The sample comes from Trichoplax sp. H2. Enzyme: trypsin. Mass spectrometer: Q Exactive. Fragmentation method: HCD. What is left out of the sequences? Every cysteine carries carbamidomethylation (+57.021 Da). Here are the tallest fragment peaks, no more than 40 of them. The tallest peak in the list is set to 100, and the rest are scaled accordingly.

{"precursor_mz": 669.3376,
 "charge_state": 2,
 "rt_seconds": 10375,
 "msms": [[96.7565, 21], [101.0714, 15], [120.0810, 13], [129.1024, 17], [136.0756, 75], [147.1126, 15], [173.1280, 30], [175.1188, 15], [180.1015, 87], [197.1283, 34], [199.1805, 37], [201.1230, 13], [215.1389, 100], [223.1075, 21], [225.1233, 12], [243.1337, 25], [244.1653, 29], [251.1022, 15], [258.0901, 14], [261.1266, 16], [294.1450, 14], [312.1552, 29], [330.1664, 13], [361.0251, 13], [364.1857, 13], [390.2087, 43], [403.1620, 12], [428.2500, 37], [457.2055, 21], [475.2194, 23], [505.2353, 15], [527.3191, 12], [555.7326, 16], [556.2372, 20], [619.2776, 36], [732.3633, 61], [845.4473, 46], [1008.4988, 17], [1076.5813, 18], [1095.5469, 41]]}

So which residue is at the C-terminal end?
R (arginine).

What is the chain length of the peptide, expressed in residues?
The peptide has 12 residues.

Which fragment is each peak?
{"175.1188": "y1", "390.2087": "y4", "505.2353": "y5", "619.2776": "y6", "732.3633": "y7", "845.4473": "y8", "1095.5469": "y10", "243.1337": "b2", "330.1664": "b3", "225.1233": "b2-H2O", "312.1552": "b3-H2O", "475.2194": "b4-H2O", "215.1389": "a2", "173.1280": "internal-IS-CO", "201.1230": "internal-IS", "223.1075": "internal-SY-CO", "251.1022": "internal-SY", "364.1857": "internal-ISY", "136.0756": "imm(Y)"}

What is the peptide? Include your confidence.
EISYLLNDSGAR (99%)